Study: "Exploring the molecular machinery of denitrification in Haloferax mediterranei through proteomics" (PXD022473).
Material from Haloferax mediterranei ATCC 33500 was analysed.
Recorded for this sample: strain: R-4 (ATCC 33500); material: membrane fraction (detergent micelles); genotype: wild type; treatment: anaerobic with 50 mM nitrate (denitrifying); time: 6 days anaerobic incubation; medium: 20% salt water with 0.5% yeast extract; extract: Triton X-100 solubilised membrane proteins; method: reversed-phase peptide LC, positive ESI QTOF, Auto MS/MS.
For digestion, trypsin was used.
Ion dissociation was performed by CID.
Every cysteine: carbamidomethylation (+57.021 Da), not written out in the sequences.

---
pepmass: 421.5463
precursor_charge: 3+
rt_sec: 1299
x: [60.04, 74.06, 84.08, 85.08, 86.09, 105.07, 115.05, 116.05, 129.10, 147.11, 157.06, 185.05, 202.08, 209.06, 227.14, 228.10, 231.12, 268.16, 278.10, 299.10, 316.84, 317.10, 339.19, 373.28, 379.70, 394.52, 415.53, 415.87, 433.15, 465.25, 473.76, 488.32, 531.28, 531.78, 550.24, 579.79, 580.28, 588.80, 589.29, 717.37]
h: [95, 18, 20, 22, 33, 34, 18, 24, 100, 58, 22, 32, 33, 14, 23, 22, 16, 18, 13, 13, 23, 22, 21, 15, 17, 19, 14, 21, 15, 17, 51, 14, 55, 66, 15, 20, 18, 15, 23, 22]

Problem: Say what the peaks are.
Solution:
* 147.11 = y1
* 74.06 = y1²⁺
* 373.28 = y3
* 717.37 = y6
* 473.76 = y8²⁺
* 531.28 = y9²⁺
* 202.08 = b2
* 317.10 = b3
* 129.10 = y1-H2O
* 465.25 = y8-NH3²⁺
* 579.79 = y10-NH3²⁺
* 185.05 = b2-NH3
* 299.10 = b3-H2O
* 550.24 = b10-NH3²⁺
* 60.04 = a1
* 415.53 = precursor-H2O³⁺
* 415.87 = precursor-NH3³⁺
* 84.08 = imm. K-NH3
* 86.09 = imm. L/I
* 531.78 = y9²⁺ isotope

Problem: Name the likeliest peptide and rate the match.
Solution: SNDTKDDNLLK (99%)

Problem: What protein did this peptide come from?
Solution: DUF3892 domain-containing protein (E6P09_12740, A0A4P8PDS2), residues 74 to 84.